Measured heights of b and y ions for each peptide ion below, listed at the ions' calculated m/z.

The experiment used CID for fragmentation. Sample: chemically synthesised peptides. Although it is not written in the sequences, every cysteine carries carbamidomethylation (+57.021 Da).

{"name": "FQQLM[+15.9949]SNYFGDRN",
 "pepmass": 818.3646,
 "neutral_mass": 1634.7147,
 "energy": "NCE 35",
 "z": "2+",
 "msms": [[276.134, 21, "b2"], [289.162, 14, "y2"], [386.175, 1, "y6^2"], [404.189, 34, "y3"], [443.196, 3, "y7^2"], [461.210, 68, "y4"], [517.277, 20, "b4"], [560.230, 2, "y9^2"], [608.279, 97, "y5"], [664.312, 33, "b5"], [680.801, 41, "y11^2"], [744.830, 9, "y12^2"], [751.344, 14, "b6"], [752.338, 39, "b12^2"], [771.342, 42, "y6"], [865.387, 13, "b7"], [885.385, 30, "y7"], [972.417, 100, "y8"], [1028.451, 32, "b8"], [1119.452, 78, "y9"], [1175.519, 30, "b9"], [1232.536, 66, "y10"], [1347.567, 11, "b11"], [1360.595, 58, "y11"]]}

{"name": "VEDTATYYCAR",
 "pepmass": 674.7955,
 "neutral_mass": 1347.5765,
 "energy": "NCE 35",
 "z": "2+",
 "msms": [[229.118, 8, "b2"], [246.156, 4, "y2"], [344.145, 12, "b3"], [366.660, 1, "y5^2"], [406.187, 22, "y3"], [417.184, 5, "y6^2"], [445.193, 12, "b4"], [452.703, 1, "y7^2"], [503.227, 6, "y8^2"], [516.230, 37, "b5"], [560.740, 5, "y9^2"], [569.250, 75, "y4"], [617.278, 21, "b6"], [625.261, 5, "y10^2"], [732.313, 55, "y5"], [780.341, 25, "b7"], [833.361, 100, "y6"], [904.398, 29, "y7"], [943.404, 10, "b8"], [1005.446, 14, "y8"], [1103.435, 7, "b9"], [1120.473, 41, "y9"], [1174.472, 6, "b10"]]}

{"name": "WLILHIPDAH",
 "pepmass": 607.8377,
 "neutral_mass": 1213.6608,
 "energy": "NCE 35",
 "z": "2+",
 "msms": [[227.114, 53, "y2"], [300.171, 69, "b2"], [342.141, 3, "y3"], [345.172, 16, "y6^2"], [401.714, 6, "y7^2"], [413.255, 37, "b3"], [437.271, 4, "b7^2"], [439.194, 77, "y4"], [458.256, 46, "y8^2"], [494.784, 26, "b8^2"], [514.798, 17, "y9^2"], [526.339, 11, "b4"], [530.303, 8, "b9^2"], [552.278, 48, "y5"], [663.398, 42, "b5"], [689.337, 67, "y6"], [776.482, 100, "b6"], [802.421, 67, "y7"], [873.535, 5, "b7"], [915.505, 49, "y8"], [988.561, 82, "b8"], [1028.589, 3, "y9"], [1059.599, 81, "b9"]]}